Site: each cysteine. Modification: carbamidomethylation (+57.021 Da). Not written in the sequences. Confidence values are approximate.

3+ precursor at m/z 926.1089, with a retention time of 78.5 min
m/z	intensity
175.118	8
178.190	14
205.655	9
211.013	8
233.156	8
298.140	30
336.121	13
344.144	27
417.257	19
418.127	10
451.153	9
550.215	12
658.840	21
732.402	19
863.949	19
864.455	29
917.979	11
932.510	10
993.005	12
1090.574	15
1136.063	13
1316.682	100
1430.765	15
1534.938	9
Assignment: IDDYGVEEEPAELPEGTSLTVDNKR
Match probability: 0.90
Other contenders: none found
Modified residues: none
Theoretical neutral mass: 2775.3087 Da
Precursor error: -1.4 ppm
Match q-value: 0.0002
Protein's organism: Homo sapiens
Measured neutral mass: 2775.305 Da
Cleavage: one end was not made by the enzyme
Marked peaks: 175.118 (y1), 298.140 (internal EPA), 344.144 (b3), 417.257 (y3), 658.840 (y12++), 732.402 (y6), 863.949 (y16++), 864.455 (y16++ isotope), 932.510 (y8), 993.005 (y18++), 1090.574 (y10), 1316.682 (y12)

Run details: This one is from Homo sapiens. Recorded for this sample: material: retinal pigment epithelium, organelle-enriched fraction; clinical group: early AMD (Minnesota Grading System stage 2). The proteins had been digested by trypsin. Instrument: Orbitrap Fusion Lumos.